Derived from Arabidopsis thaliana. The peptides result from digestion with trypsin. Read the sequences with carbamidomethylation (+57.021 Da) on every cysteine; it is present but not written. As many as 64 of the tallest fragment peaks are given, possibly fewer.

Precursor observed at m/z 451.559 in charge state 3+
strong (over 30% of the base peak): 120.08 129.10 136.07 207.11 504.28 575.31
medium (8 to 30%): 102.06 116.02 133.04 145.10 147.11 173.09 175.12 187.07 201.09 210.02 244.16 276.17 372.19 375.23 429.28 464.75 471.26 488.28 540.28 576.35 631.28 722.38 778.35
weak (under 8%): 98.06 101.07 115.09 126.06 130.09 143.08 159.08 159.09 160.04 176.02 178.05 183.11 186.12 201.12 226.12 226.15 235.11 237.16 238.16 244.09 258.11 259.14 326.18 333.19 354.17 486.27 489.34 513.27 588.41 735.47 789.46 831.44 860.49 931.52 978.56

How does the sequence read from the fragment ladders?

Charge 3+ and m/z 451.559 put the neutral mass of the precursor at 1351.655 Da.

Reading from the C-terminal end, the y series starts at water plus a proton (19.018):
y1 175.12: +156.10 = R
y2 276.17: +101.05 = T
y3 375.23: +99.06 = V
y4 504.28: +129.05 = E
y5 575.31: +71.03 = A
y6 722.38: +147.07 = F
From the final y ion to the whole peptide (MH+): 630.28 = a gap, left open

b ions read from the N-terminal end; the starting point is a proton (1.007):
b(n) 372.19: +371.18 = a gap, left open
b(n) 471.26: +99.07 = V
b(n) 631.28: +160.02 = C(+57.02)
b(n) 778.35: +147.07 = F

What the steps support is [gap 371.18]VCFAEVTR; they leave the rest open.

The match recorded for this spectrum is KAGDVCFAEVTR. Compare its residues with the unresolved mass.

The gap of 371.18 is KAGD, calculated 371.180.
Whole peptide: calculated 1351.655 Da, measured 1351.655.

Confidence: 99%
What each peak is: b3-H2O^2+ (120.08), y4 (504.28), y5 (575.31), b6 (631.28), imm(C(cam)) (133.04), y3 (375.23), y6 (722.38), int. AE-CO (173.09), b5 (471.26), y1 (175.12), b7 (778.35), y2 (276.17), imm(E) (102.06), b4 (372.19), int. AE (201.09), int. VT (201.12), y2-NH3 (259.14), y4-H2O (486.27), b4-H2O (354.17), int. AGD (244.09), b2-NH3 (183.11)